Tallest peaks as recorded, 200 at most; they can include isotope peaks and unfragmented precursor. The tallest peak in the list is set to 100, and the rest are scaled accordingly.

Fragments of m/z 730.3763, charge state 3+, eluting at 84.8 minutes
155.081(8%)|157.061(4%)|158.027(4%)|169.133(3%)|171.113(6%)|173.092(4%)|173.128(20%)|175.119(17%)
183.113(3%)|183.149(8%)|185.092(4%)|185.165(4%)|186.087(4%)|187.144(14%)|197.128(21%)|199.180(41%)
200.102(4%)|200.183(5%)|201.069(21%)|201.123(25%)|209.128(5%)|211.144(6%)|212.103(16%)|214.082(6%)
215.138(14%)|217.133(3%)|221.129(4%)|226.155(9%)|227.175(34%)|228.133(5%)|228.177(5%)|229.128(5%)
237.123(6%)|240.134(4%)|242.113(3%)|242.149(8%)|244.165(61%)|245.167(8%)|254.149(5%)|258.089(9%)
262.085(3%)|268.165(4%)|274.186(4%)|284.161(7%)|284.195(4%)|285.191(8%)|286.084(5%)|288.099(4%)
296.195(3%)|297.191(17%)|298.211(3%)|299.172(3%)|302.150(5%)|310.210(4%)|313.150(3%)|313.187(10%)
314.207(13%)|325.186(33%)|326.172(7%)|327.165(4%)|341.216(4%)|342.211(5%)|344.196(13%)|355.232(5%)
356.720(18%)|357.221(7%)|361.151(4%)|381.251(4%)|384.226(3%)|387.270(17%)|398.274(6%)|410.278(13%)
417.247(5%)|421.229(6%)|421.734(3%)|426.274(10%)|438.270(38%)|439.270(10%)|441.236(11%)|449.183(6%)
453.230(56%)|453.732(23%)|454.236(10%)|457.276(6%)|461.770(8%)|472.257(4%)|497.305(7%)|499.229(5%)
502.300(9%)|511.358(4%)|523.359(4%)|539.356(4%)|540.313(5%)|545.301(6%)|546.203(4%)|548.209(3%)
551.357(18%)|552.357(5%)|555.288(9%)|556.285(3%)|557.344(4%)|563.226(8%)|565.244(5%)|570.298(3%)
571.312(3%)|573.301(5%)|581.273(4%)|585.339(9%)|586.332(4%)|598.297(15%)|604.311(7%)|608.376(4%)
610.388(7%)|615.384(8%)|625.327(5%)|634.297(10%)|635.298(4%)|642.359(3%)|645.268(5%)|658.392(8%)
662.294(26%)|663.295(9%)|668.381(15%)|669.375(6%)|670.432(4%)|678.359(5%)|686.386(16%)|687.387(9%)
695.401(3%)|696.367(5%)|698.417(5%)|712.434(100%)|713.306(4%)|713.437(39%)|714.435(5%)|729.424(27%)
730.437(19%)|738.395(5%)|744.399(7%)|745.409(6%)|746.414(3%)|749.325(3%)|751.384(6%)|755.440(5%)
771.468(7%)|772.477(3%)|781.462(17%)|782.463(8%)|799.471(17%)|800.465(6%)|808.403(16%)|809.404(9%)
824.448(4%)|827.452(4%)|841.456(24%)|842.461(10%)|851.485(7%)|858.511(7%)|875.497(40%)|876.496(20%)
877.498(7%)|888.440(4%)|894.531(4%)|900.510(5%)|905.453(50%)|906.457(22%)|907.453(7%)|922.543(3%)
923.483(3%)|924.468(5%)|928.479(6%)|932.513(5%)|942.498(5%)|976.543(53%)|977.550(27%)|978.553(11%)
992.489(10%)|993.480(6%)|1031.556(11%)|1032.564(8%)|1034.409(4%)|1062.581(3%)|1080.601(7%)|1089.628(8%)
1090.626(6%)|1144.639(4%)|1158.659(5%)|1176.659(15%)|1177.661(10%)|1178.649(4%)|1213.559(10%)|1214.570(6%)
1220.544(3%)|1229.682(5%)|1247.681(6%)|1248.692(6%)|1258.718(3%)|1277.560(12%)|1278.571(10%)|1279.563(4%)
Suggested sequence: LTFPGGLLIGC(+125.05)SPGFM(+15.99)NVPK (prob. 0.99)
Modified residues: N-ethylmaleimide on C11 and oxidation on M16
Calculated monoisotopic mass: 2188.1061 Da
Intensity explained: 39%
Cleavages seen: 13 of 19
Taxon: Rattus norvegicus
Residues the ladder does not order: L1-T2, F3-G6, N17-V18, P19-K20
Peak labels: a2 187.144, b2-H2O 197.128, internal PGG 212.103, b2 215.138, y2-H2O 226.155, internal GGL 228.133, internal SPG 242.113, y2 244.165, y2 M+1 245.167, internal GLL 284.195, internal FPG 302.150, internal PGGL 325.186, internal GGLL 341.216, b3-H2O 344.196, internal M(+15.99)NV 361.151, y8-CH4SO++ 421.229, y8-CH4SO++ M+1 421.734, internal PGGLL 438.270, internal PGGLL M+1 439.270, internal PGFM(+15.99) 449.183, y8++ 453.230, y8++ M+1 453.732, y8++ M+2 454.236, y4 457.276, y5-CH4SO 540.313, internal PGGLLI 551.357, internal PGGLLI M+1 552.357, b6-H2O 555.288, internal PGFM(+15.99)N 563.226, b6 573.301, y5 604.311, a7 658.392, internal PGFM(+15.99)NV 662.294, internal PGFM(+15.99)NV M+1 663.295, b7-H2O 668.381, b7 686.386, b7 M+1 687.387, y7-CH4SO 744.399, y7-CH4SO M+1 745.409, y7-CH4SO M+2 746.414, y6 751.384, b8-H2O 781.462, b8-H2O M+1 782.463, b8 799.471, y7 808.403, y7 M+1 809.404, y8-CH4SO 841.456, y8-CH4SO M+1 842.461, y8 905.453, y8 M+1 906.457, y8 M+2 907.453, y9 992.489, y11-CH4SO 1213.559, y11-CH4SO M+1 1214.570, y10 1220.544, y11 1277.560, y11 M+1 1278.571, y11 M+2 1279.563
Further peaks fit a co-eluting peptide: LLAGALAGTTAASLTYPLDLVR (3+), giving y1 175.119, b2 227.175, y2 274.186, b3 298.211, b4 355.232, y3 387.270, b5 426.274, y4 502.300, b6 539.356, b7 610.388, y5 615.384, y6 712.434, y7 875.497, y8 976.543, y9 1089.628, y10 1176.659

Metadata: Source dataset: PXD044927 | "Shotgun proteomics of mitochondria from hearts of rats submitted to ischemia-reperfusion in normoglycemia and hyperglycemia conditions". The sample was taken from Rattus norvegicus. Sample details: material: cardiac mitochondria; treatment: ex vivo ischemia-reperfusion; medium: hyperglycemic Krebs-Henseleit buffer. The peptides result from digestion with trypsin. Spectra were acquired on Q Exactive HF.